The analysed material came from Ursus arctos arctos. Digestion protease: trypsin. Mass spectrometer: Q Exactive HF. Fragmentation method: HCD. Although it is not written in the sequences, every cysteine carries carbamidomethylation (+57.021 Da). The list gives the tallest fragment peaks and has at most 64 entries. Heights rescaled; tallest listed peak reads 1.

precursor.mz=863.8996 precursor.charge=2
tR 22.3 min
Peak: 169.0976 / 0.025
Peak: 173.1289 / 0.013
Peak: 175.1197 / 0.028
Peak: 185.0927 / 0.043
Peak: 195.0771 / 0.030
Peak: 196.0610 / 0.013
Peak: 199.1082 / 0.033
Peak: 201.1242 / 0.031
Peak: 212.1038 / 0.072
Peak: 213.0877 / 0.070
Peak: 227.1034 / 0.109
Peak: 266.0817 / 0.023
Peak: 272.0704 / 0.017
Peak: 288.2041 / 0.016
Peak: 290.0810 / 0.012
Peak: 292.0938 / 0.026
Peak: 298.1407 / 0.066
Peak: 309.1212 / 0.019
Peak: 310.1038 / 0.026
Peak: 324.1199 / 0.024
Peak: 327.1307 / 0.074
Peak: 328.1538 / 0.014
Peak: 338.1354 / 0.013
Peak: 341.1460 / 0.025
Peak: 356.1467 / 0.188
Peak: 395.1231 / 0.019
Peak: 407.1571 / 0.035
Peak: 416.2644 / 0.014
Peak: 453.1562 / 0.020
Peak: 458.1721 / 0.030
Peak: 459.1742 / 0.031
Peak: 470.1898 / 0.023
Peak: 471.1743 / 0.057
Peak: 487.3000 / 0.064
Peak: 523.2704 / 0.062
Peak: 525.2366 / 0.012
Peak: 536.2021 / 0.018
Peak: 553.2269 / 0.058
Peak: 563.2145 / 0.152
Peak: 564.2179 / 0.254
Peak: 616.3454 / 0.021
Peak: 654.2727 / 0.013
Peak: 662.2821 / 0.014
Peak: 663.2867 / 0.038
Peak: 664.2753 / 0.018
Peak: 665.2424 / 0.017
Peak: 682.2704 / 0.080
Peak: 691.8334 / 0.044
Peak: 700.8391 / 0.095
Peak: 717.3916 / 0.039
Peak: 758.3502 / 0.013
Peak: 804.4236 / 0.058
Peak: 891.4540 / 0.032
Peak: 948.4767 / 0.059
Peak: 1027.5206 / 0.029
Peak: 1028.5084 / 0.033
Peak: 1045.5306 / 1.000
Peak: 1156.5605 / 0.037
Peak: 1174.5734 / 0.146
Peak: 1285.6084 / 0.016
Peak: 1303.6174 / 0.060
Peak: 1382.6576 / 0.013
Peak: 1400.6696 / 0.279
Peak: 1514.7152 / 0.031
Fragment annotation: 175.12 [y1], 288.20 [y2], 416.26 [y3], 487.30 [y4], 616.35 [y5], 717.39 [y6], 804.42 [y7], 891.45 [y8], 948.48 [y9], 1045.53 [y10], 523.27 [y10^2+], 1174.57 [y11], 1303.62 [y12], 1400.67 [y13], 700.84 [y13^2+], 1514.72 [y14], 213.09 [b2], 327.13 [b3], 553.23 [b5], 682.27 [b6], 1027.52 [y10-18], 1028.51 [y10-17], 1156.56 [y11-18], 1285.61 [y12-18], 1382.66 [y13-18], 691.83 [y13-18^2+], 195.08 [b2-18], 309.12 [b3-18], 310.10 [b3-17], 407.16 [b4-17], 536.20 [b5-17], 665.24 [b6-17], 185.09 [a2], 654.27 [a6], 199.11 [internal-PE-28], 212.10 [internal-PN], 227.10 [internal-PE], 338.14 [internal-PEE-18], 341.15 [internal-NPE], 356.15 [internal-PEE], 470.19 [internal-NPEE]
Ranking:
  DPNPEEPGSSTEAQIR (very high, 99%)
Mods: none
Calculated mass: 1725.7806 Da
Precursor mass error: +2.4 ppm
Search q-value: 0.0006
Observed mass: 1725.785 Da